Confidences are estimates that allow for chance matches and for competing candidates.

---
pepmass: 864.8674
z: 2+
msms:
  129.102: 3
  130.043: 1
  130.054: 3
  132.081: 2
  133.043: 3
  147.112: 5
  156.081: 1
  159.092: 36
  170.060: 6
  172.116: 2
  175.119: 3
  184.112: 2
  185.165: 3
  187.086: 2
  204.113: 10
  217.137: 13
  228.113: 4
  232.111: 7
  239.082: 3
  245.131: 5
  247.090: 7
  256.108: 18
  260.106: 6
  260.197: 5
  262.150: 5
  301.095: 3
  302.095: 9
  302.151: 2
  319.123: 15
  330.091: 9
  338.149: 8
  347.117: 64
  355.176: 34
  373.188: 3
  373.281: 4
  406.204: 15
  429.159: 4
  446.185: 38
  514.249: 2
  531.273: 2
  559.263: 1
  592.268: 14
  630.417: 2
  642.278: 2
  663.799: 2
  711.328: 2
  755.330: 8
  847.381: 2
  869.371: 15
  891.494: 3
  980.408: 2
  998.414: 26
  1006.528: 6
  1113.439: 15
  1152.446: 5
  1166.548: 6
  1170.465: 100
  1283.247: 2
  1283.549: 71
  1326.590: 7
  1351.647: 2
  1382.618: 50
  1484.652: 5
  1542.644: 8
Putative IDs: {"WC(cam)VIGDENYGEGSSR": "high"}
Mods: carbamidomethylation on C2; Theoretical neutral mass: 1727.7209 Da; Mass error: -0.4 ppm; Matched intensity: 72%; Backbone bonds with an ion: 12 of 14; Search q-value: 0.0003; Protein's organism: Nematostella vectensis; Neutral mass: 1727.720 Da
What each peak is: y1 175.119, y2 262.150, y4 406.204, y6 592.268, y7 755.330, y8 869.371, y9 998.414, y10 1113.439, y11 1170.465, y12 1283.549, y12++ 642.278, y13 1382.618, y14 1542.644, b2 347.117, b3 446.185, y9-H2O 980.408, y11-H2O 1152.446, a2 319.123, int. C(cam)V-CO 232.111, int. C(cam)V 260.106, int. GDE 302.095, int. C(cam)VI 373.188, imm(C(cam)) 133.043, imm(W) 159.092

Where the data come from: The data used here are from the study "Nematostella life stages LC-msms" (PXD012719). The origin of the sample is Nematostella vectensis. The proteins were cleaved with trypsin. The mass spectrometer used for acquisition was Q Exactive. Charge deconvolution was applied to those fragments whose charge was readable.